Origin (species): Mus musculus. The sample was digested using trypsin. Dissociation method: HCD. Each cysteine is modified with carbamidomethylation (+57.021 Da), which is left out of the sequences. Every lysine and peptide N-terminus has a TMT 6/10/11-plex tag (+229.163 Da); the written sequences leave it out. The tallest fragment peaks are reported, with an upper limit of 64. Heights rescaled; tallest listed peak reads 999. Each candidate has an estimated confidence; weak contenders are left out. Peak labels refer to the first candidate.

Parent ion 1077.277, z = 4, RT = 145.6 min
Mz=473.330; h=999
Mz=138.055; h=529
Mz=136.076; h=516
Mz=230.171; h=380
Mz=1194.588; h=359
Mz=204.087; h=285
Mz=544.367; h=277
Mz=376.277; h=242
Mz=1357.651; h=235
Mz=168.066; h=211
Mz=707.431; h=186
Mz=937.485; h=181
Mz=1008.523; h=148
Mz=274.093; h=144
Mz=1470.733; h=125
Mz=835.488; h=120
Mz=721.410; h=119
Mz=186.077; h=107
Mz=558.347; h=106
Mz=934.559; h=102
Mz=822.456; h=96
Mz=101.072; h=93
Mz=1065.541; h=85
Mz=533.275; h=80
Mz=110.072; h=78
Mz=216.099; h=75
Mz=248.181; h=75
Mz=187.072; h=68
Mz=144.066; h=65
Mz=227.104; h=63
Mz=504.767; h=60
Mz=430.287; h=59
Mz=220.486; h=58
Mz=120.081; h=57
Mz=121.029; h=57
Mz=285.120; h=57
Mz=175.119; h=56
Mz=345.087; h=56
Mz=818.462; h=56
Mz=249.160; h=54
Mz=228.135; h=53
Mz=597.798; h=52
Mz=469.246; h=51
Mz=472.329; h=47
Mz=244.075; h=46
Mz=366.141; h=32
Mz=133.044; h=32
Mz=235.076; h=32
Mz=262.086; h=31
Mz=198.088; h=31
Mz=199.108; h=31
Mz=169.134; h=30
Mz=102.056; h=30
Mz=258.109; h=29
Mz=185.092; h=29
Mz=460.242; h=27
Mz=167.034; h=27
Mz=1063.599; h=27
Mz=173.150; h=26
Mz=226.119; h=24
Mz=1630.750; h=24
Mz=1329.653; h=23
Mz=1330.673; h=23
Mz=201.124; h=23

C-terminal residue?
Residue: lysine (K).

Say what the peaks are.
101.072 -> imm(Q), 102.056 -> imm(E), 133.044 -> imm(C(cam)), 136.076 -> imm(Y), 187.072 -> int(DA), 198.088 -> int(NT-18), 216.099 -> int(NT), 228.135 -> int(VQ), 230.171 -> intact tag, 235.076 -> int(SM(ox)), 244.075 -> int(CT-18), 258.109 -> int(AGE), 262.086 -> int(CT), 376.277 -> y1, 430.287 -> b2, 473.330 -> y2, 544.367 -> y3, 558.347 -> b3, 707.431 -> y4, 721.410 -> b4, 818.462 -> y5-17, 822.456 -> b5, 835.488 -> y5, 934.559 -> y6, 937.485 -> b6, 1008.523 -> b7, 1063.599 -> y7, 1065.541 -> b8, 1194.588 -> b9, 1329.653 -> y22-18(2+), 1357.651 -> b10, 1470.733 -> b11

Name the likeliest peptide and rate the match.
SIQYTDAGEYICTASNTIGQDSQSM(ox)YLEVQYAPK (very strong)

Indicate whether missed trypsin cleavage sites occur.
Missed cleavages: none.

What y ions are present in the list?
y1, y2, y3, y4, y5, y6 and y7.

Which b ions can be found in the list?
b2, b3, b4, b5, b6, b7, b8, b9, b10 and b11.